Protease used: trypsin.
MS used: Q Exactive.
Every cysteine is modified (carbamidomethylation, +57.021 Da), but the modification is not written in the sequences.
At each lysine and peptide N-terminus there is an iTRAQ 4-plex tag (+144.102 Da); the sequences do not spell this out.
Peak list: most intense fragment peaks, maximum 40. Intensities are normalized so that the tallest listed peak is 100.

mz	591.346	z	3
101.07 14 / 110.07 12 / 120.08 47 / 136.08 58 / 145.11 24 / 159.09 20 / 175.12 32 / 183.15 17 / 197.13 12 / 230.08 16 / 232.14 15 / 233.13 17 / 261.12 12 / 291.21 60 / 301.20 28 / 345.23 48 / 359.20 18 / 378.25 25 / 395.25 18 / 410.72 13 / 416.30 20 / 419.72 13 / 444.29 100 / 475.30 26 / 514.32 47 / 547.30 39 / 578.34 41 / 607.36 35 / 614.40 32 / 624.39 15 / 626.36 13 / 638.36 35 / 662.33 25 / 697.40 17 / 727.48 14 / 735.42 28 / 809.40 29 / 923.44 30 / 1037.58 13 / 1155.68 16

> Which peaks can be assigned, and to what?
291.21 y1
378.25 y2
638.36 y4
232.14 b1
345.23 b2
614.40 b5
727.48 b6
120.08 imm(F)
136.08 imm(Y)
145.11 intact tag

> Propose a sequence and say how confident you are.
SIIGVIPYFPYSK (99%)

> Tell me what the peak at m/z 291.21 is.
The annotation at m/z 291.21 is y1, which stands for the last residue (K), charge 1+.

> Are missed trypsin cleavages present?
Count: 0.